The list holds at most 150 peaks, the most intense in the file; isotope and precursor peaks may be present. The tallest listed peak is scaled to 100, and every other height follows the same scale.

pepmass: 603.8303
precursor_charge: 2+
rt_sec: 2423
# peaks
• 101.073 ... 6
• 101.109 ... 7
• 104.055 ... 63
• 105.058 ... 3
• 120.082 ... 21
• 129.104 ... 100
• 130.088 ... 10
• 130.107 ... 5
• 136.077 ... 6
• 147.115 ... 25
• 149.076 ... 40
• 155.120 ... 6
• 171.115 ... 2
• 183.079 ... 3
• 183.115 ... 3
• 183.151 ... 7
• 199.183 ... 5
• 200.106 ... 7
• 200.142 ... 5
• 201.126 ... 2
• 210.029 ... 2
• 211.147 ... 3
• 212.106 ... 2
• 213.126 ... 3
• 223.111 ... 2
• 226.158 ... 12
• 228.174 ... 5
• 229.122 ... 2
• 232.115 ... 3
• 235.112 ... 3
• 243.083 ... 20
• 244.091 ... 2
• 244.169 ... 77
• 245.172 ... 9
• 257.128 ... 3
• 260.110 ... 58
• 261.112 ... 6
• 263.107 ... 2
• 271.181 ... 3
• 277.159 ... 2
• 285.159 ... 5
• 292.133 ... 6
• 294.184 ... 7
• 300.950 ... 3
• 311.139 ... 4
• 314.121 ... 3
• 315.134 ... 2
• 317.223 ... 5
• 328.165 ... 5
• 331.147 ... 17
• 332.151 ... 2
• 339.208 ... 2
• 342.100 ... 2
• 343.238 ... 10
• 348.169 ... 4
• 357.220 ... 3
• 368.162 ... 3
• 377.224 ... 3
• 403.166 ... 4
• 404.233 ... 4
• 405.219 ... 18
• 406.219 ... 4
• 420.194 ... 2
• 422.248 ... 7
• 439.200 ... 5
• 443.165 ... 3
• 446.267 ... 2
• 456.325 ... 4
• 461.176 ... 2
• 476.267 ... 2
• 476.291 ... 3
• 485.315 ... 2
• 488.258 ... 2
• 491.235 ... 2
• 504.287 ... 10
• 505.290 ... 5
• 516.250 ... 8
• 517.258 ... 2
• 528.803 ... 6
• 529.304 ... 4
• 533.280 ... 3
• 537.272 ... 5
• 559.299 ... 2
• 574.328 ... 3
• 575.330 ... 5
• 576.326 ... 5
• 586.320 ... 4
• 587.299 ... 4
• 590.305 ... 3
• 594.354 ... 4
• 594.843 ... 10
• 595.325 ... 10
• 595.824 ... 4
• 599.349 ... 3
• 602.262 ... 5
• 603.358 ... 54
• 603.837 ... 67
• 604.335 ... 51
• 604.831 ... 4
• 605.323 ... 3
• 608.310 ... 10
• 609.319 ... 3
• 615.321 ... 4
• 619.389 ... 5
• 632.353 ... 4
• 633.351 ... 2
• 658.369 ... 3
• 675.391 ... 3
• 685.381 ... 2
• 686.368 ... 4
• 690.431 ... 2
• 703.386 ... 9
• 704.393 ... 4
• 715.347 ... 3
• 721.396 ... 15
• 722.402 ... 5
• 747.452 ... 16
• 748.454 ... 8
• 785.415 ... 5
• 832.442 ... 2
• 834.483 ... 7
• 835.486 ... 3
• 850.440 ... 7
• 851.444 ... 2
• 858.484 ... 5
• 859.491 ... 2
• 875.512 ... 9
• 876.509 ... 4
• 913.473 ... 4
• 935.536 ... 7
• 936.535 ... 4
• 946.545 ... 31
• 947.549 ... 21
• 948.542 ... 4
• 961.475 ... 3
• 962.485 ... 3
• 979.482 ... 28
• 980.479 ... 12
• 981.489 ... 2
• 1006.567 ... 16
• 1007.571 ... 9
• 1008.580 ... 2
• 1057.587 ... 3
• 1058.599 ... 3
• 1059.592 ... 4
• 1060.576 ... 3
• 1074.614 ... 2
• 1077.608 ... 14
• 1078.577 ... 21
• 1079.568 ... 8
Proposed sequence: KVEEIADQFK - firm, 99%
PTMs: none; Matched intensity: 27%; Backbone bonds with an ion: 8 of 9; Neutral mass: 1205.646 Da; Residues whose order the peaks leave open: K1-V2
Identified fragments: imm. Q 101.073, a1 101.109, imm. F 120.082, y1-H2O 129.104, y1-NH3 130.088, y1-H2O isotope 130.107, y1 147.115, b2-NH3 211.147, b2 228.174, y2-NH3 277.159, y2 294.184, int. ADQ 315.134, b3-H2O 339.208, b3 357.220, y3-H2O 404.233, y3-NH3 405.219, y3-NH3 isotope 406.219, y3 422.248, y4 537.272, y5-H2O 590.305, b5 599.349, y5 608.310, y5 isotope 609.319, y6-H2O 703.386, y6-H2O isotope 704.393, y6 721.396, y6 isotope 722.402, b7 785.415, y7 850.440, y7 isotope 851.444, b8 913.473, y8-H2O 961.475, y8-H2O isotope 962.485, y8 979.482, y8 isotope 980.479, y8 2nd isotope 981.489

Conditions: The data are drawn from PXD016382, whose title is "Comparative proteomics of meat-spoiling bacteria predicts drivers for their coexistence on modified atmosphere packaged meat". Sample details: material: bacterial cells; medium: meat simulation medium; time: exponential growth phase. The peptides result from digestion with trypsin. Instrument = Q Exactive HF-X; fragmentation = HCD.